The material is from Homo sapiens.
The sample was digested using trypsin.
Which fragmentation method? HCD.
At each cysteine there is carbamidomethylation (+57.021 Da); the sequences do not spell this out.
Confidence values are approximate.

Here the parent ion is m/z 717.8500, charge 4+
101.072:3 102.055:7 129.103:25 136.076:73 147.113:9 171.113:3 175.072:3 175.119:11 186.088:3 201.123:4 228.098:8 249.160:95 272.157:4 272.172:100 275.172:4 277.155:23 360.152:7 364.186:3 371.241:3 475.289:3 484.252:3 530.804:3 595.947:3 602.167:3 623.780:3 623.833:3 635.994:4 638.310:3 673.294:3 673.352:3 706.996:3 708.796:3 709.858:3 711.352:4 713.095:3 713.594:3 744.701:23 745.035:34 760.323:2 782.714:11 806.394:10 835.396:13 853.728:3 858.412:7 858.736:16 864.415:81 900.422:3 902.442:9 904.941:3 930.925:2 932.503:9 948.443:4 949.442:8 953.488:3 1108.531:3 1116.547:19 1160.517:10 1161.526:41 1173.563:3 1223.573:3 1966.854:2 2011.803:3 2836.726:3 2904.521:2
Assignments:
ion	m/z
y1	147.113
y2	275.172
y4	475.289
y8	932.503
y9++	530.804
y11++	623.833
y17++	953.488
y17+++	635.994
y20++	1116.547
y20+++	744.701
y21++	1173.563
y21+++	782.714
y22+++	806.394
y24+++	864.415
b2	277.155
b3	364.186
y1-H2O	129.103
a2	249.160
precursor-H2O++++	713.095
SS internal	175.072
AN internal	186.088
LS internal	201.123
SSAN internal	360.152
immonium Q	101.072
immonium E	102.055
immonium Y	136.076
y20+++ M+1	745.035
Best candidate: YLSSANPNDNRTSSNADKSLQESLQK selected as M+1 [probable, 90%]
Modified residues: none | Molecular formula: C117H191N37O47 | Bond coverage: 12 of 25 | Source protein: Rho-associated protein kinase 1 (ROCK1, Q13464) | Protein positions: 405-430 | Species: Homo sapiens | Residues the ladder does not order: Y1-L2, P7-D9, N10-N15, A16-D17, S19-E22, S23-L24